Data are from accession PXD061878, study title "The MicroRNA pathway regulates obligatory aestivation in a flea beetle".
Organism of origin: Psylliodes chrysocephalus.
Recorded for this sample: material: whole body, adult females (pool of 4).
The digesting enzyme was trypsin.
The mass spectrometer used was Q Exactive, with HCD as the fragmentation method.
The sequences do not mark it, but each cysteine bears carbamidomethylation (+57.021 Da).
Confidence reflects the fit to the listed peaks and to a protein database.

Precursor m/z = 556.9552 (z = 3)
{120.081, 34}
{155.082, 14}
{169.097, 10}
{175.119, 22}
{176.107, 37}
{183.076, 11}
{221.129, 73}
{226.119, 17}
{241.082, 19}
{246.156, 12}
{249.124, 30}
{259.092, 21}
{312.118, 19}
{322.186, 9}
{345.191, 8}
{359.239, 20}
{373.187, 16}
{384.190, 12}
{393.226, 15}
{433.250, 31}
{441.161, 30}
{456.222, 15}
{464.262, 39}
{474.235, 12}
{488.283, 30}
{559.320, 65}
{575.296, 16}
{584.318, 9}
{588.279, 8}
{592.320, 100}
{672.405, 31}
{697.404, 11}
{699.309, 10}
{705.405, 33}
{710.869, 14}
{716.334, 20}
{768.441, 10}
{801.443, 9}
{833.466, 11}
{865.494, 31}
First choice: FTPGAFTNQIQAAFR
Match confidence: 0.99
Error: +1.1 ppm; Explained intensity: 51%; Backbone bonds with an ion: 9 of 14; Protein match: Small ribosomal subunit protein uS2 (PSYICH_LOCUS10625, A0A9P0GHB9); Species: Psylliodes chrysocephalus
Peak annotations:
120.08	Imm-F
155.08	int. PG
175.12	y1
221.13	a2
226.12	int. PGA
249.12	b2
322.19	y2
373.19	int. PGAF
393.23	y3
456.22	b5-H2O
464.26	y4
474.24	b5
575.30	y5-NH3
588.28	int. PGAFTN
592.32	y5
705.41	y6
710.87	y13++
833.47	y7